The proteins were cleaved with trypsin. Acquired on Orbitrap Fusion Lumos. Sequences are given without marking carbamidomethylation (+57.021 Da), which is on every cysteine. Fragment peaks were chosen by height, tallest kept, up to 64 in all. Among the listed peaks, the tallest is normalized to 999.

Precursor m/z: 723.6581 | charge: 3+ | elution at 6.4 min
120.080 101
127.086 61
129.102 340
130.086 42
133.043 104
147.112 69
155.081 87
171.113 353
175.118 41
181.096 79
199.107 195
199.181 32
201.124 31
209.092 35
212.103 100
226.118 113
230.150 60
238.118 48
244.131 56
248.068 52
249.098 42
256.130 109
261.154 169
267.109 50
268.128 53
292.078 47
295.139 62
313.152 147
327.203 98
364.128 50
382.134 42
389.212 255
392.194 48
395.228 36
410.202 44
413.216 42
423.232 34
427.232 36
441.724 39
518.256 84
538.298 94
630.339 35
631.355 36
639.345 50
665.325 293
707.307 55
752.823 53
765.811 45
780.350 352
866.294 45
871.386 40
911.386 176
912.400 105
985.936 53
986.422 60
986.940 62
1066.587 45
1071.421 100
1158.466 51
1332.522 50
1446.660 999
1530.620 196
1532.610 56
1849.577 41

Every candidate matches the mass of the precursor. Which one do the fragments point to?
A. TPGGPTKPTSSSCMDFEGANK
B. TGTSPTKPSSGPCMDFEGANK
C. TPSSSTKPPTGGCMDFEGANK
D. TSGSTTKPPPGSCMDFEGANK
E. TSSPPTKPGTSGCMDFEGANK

Answer: A (TPGGPTKPTSSSCMDFEGANK).

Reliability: 0.99
Explained peaks: 120.080 Imm-F; 127.086 internal PG-CO; 129.102 y(1)-H2O; 130.086 y(1)-NH3; 133.043 Imm-C(cam); 147.112 y(1); 155.081 internal PG; 171.113 a(2); 181.096 b(2)-H2O; 199.107 b(2); 212.103 internal PGG; 230.150 internal TK; 238.118 b(3)-H2O; 244.131 y(2)-NH3; 248.068 internal SC; 256.130 b(3); 261.154 y(2); 292.078 internal CM; 295.139 b(4)-H2O; 313.152 b(4); 327.203 internal PTK; 389.212 y(4); 392.194 b(5)-H2O; 410.202 b(5); 518.256 y(5); 538.298 internal PGGPTK; 639.345 b(7); 665.325 y(6); 752.823 b(15) 2+; 765.811 y(14) 2+; 780.350 y(7); 871.386 y(16)-H2O 2+; 911.386 y(8); 985.936 y(19) 2+; 1071.421 y(9); 1158.466 y(10); 1332.522 y(12); 1530.620 y(14)